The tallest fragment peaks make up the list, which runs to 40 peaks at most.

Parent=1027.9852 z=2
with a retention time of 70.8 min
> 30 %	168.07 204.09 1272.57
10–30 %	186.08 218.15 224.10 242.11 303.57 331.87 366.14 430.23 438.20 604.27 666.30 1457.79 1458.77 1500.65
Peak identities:
218.15,y2
430.23,y4
604.27,y5
1272.57,y11
242.11,b3
224.10,b3-H2O
438.20,b5-H2O
666.30,b7-H2O
Ranking:
* GPSVDVEVPDVDLEC(+71.04)PDAK 90%
Theoretical neutral mass: 2053.9514 Da; Precursor mass error: +2.2 ppm; Share of listed intensity explained: 40%; Bond coverage: 5 of 18; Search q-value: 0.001; Protein: AHNAK nucleoprotein (AHNAK, A0A3Q1NE82); Organism: Bos taurus

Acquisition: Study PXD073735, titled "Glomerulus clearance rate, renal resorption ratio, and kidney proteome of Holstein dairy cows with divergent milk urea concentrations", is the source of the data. Organism of origin: Bos taurus. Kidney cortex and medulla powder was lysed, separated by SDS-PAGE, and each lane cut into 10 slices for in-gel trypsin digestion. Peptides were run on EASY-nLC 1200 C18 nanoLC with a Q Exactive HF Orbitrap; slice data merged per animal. Proteins were cut into peptides with trypsin. Analysis was carried out on Q Exactive HF.